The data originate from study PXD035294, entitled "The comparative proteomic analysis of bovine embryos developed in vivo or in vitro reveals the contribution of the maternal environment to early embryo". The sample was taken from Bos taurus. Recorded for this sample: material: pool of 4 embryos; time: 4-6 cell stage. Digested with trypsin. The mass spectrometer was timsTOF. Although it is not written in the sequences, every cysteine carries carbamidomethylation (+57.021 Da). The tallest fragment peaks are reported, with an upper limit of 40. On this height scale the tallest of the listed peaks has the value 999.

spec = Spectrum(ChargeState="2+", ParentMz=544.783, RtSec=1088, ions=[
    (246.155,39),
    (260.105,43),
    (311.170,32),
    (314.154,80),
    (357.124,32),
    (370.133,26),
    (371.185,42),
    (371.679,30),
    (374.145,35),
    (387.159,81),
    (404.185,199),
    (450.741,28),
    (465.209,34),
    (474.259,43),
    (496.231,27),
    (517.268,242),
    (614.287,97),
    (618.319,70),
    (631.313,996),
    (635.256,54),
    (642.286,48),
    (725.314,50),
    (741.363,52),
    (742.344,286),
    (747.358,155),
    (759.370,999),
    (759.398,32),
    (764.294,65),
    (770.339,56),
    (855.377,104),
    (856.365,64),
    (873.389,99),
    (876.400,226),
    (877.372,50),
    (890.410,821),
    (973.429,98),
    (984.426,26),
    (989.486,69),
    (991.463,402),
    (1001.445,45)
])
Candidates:
#1 VLEEGSVEAR, probability 90%
Modifications: none; Chemical formula: C45H77N13O18; Monoisotopic mass: 1087.5510 Da; Share of listed intensity explained: 10%; Backbone bonds with an ion: 6 of 9; From protein: Coiled-coil domain-containing protein 124 (CCDC124, Q2TBV6); Residues: 136-145; Organism: Bos taurus; Precursor neutral mass: 1087.551 Da
Peak labels: y2 (246.155), y4 (474.259), y6 (618.319), y7 (747.358), y8 (876.400), y9 (989.486)
Further peaks fit a co-eluting peptide: VTMQNLNDR, 2+, precursor 545.77. Ions: y3 (404.185), y4 (517.268), y5 (631.313), y6 (759.370), y7 (890.410), y8 (991.463)